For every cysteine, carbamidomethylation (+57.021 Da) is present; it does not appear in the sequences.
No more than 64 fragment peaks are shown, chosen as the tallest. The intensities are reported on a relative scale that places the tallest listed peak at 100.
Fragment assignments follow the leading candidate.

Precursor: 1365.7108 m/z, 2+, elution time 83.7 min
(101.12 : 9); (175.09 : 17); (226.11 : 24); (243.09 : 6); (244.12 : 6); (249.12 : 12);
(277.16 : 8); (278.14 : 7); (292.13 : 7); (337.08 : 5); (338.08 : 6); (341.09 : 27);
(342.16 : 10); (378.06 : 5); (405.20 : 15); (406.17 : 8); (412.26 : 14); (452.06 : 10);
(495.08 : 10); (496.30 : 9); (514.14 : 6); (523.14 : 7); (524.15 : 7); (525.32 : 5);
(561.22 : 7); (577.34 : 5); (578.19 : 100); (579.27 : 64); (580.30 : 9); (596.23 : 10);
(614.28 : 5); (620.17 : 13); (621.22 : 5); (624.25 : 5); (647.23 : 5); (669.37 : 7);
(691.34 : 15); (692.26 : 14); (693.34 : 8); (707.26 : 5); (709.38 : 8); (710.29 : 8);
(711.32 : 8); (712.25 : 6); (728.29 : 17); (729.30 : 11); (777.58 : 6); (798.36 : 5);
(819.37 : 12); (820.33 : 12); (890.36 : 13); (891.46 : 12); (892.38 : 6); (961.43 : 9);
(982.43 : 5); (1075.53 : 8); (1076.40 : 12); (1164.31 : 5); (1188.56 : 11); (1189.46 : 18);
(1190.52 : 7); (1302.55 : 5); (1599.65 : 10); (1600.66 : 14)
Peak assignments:
y1+ +R 175.09
y2+ +Y 338.08
y4+ +PE[+14.0157] 578.19
y5+ +I 691.34
y6+ +Q 819.37
y7+ +A 890.36
y8+ +A 961.43
y9+ +N 1075.53
y10+ +L 1188.56
b2+ +LY 277.16
b3+ +Q 405.20
y4-NH3+ 561.22
b6-NH3+ 728.29
b7-H2O+ 798.36
a2+ 249.12
b6-NH3+ iso1 729.30
Sequences that fit:
  LYQPQDATTNPSLILNAAQIPE[+14.0157]YR 40%
  other 60%
Precursor neutral mass: 2729.407 Da

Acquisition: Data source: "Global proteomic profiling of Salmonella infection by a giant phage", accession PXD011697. The sample derives from Salmonella phage SPN3US. Sample details: material: cells; medium: M9CA medium with glucose. Digest: trypsin. The measurements were made on Orbitrap Fusion Lumos. Fragment m/z values are accurate only to about 0.5.